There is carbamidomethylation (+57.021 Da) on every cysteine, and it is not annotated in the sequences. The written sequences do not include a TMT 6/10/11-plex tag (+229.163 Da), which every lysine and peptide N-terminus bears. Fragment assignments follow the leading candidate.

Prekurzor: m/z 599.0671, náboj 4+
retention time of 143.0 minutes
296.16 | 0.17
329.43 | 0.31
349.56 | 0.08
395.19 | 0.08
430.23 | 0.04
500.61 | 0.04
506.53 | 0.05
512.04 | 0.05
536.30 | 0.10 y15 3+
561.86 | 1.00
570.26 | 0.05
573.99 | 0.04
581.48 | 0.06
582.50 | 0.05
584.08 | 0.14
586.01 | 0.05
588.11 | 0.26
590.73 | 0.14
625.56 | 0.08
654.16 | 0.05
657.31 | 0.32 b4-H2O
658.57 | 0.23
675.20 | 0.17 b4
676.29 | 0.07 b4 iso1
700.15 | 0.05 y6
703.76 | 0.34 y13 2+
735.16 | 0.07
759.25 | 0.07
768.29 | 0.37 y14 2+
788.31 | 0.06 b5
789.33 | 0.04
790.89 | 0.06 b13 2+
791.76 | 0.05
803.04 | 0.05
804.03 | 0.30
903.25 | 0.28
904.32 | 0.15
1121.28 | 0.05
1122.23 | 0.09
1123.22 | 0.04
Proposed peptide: VVSCLAEGVSHVIIGEDHSR, probability 90%
Theoretical neutral mass: 2392.2372 Da
Precursor error: +0.9 ppm
Share of listed intensity explained: 27%
Protein match: DNA ligase 4 (LIG4, P49917)
Organism: Homo sapiens
Observed mass: 2392.239 Da
Residues the ladder does not order: V1-C4, G8-I13, G15-R20

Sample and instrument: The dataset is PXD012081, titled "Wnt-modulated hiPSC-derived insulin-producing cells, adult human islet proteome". Sampled organism(s): Homo sapiens. Recorded for this sample: run type: fraction series; material: hiPSC-derived pancreatic endocrine cells and adult pancreatic islets (mixed in TMT pool); extract: basic pH reversed-phase peptide fraction. Proteolytic enzyme: trypsin. MS instrument: Orbitrap Fusion | fragmentation: CID. Fragment m/z values are accurate only to about 0.5.